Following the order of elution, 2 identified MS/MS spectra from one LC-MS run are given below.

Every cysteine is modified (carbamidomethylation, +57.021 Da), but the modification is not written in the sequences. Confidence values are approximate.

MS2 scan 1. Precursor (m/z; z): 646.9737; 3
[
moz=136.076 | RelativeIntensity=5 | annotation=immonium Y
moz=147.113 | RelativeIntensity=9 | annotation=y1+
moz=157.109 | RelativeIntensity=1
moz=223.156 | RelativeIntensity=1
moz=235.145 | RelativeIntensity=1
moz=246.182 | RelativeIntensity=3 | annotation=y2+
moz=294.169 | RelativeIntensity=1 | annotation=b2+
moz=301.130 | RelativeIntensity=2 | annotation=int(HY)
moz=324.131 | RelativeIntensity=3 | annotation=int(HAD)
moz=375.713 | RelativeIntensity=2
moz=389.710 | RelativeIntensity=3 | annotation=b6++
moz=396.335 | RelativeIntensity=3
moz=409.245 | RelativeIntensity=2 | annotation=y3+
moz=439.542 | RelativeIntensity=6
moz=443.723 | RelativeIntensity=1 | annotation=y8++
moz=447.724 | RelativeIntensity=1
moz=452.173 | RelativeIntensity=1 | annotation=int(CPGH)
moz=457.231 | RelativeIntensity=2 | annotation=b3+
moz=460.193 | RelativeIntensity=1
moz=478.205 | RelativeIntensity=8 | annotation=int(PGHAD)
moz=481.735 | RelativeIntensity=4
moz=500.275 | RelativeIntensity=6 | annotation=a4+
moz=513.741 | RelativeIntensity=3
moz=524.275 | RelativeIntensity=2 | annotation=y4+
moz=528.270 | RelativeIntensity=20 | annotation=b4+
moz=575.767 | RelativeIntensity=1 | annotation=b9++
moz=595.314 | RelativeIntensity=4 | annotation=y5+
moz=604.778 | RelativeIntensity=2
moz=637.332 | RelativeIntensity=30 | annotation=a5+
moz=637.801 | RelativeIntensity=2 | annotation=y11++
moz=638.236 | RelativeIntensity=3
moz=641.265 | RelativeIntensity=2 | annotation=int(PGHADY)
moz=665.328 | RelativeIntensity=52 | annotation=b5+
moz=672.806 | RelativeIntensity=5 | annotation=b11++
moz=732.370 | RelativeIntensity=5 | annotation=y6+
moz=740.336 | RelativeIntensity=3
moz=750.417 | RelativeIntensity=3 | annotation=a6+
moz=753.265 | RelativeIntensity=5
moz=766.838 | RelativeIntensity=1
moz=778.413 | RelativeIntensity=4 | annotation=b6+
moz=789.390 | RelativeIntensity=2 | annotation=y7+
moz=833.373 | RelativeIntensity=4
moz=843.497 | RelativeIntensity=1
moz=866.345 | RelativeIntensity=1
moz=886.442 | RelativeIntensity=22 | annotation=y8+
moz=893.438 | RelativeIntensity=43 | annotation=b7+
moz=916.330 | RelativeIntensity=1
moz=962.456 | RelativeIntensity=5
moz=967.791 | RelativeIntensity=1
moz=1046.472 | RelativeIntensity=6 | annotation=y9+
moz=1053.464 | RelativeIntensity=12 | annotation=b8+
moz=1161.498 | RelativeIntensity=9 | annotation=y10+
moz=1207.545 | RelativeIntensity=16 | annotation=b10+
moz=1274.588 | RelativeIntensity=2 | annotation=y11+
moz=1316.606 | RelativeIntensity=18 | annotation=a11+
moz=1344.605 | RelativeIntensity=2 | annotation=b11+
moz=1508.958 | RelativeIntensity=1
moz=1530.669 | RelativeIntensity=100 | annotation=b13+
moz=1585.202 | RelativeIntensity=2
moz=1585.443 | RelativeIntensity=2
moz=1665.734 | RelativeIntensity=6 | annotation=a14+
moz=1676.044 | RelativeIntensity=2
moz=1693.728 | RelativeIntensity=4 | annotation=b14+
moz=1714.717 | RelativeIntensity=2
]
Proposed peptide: RHYAHIDCPGHADYVK
Confidence: 99%

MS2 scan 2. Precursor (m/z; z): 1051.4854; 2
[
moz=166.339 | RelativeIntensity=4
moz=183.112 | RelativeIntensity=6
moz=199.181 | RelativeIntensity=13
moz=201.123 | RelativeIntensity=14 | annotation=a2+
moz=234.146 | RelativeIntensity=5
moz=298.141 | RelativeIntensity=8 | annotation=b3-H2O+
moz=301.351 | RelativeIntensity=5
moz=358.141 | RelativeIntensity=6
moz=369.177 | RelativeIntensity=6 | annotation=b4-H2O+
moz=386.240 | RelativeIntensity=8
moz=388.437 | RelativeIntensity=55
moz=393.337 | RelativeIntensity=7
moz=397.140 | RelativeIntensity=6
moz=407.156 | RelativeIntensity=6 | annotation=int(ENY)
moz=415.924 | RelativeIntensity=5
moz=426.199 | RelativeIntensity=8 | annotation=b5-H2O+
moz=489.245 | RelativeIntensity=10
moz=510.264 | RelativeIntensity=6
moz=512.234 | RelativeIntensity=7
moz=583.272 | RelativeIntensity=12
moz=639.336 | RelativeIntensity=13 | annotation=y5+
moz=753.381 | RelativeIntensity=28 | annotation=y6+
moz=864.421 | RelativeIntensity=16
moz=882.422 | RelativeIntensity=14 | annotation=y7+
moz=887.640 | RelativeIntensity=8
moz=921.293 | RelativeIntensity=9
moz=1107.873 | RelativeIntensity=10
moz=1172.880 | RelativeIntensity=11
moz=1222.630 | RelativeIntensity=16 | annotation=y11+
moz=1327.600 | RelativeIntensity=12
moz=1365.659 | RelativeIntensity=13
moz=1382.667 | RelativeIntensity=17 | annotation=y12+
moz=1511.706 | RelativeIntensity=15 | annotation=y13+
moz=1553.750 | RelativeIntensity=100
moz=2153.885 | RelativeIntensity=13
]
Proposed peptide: EVSAGFECGIGIENYTDLK
Confidence: 90%

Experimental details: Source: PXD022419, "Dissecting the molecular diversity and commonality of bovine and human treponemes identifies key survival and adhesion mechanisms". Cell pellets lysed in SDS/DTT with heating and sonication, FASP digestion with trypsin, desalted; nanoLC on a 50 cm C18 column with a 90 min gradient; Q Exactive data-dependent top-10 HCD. Experimental condition: organism: Treponema phagedenis; material: cell pellet. Digestion: trypsin. Instrument for these spectra: Q Exactive.